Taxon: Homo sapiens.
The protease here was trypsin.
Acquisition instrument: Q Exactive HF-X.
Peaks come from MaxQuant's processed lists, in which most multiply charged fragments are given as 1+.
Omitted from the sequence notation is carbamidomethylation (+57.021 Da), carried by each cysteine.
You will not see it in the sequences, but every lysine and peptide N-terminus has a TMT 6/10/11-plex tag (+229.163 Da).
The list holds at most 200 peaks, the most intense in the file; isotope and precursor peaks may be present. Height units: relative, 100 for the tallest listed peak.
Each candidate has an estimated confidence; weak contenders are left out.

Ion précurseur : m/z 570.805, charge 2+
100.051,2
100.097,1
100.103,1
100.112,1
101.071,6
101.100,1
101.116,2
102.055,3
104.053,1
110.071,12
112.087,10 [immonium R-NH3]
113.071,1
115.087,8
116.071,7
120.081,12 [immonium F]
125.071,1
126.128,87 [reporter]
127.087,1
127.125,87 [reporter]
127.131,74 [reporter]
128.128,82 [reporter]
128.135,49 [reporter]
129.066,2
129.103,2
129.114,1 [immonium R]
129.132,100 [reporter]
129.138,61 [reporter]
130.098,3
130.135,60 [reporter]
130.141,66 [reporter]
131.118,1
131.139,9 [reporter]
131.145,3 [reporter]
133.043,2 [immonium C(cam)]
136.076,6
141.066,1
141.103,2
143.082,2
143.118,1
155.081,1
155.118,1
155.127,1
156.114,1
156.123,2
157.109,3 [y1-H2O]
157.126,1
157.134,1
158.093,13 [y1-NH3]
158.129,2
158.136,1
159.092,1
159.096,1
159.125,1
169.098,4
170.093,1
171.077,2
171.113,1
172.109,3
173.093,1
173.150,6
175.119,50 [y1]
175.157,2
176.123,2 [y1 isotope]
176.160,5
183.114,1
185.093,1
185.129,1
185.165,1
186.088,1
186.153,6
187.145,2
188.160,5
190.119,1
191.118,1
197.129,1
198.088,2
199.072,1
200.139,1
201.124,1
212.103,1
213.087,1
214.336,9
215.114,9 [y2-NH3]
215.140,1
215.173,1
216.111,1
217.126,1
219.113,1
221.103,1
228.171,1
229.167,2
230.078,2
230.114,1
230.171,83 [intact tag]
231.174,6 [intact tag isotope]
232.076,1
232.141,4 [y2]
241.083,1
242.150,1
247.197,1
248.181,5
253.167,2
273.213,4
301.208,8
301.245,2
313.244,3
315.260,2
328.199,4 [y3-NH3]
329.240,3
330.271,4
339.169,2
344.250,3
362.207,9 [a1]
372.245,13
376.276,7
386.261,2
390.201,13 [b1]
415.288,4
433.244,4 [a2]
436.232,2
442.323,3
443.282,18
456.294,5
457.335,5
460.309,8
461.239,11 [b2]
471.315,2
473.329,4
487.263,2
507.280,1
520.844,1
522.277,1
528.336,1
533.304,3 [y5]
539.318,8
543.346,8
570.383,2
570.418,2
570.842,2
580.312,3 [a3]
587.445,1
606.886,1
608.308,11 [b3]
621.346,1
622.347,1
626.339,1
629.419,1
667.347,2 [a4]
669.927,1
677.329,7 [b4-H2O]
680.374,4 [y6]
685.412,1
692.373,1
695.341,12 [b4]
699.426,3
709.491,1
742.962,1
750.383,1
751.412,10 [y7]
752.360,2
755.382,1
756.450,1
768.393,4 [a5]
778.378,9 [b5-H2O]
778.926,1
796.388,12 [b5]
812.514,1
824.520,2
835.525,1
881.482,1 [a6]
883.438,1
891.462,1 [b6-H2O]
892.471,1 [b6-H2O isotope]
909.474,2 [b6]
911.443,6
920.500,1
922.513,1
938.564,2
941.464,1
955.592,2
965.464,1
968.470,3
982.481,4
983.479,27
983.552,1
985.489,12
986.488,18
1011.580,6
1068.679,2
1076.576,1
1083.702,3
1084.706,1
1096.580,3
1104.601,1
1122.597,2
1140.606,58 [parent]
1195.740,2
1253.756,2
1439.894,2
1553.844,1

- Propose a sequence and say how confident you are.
  CAFSTLGR
Reliability: 99%
Alternatives: nothing close

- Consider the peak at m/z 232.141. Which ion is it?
  The ion observed at m/z 232.141 is y2. It represents the last 2 residues (GR), charge 1+.

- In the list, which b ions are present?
  b1, b2, b3, b4, b5 and b6.

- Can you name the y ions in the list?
  y1, y2, y5, y6 and y7.

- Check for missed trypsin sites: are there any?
  None were missed.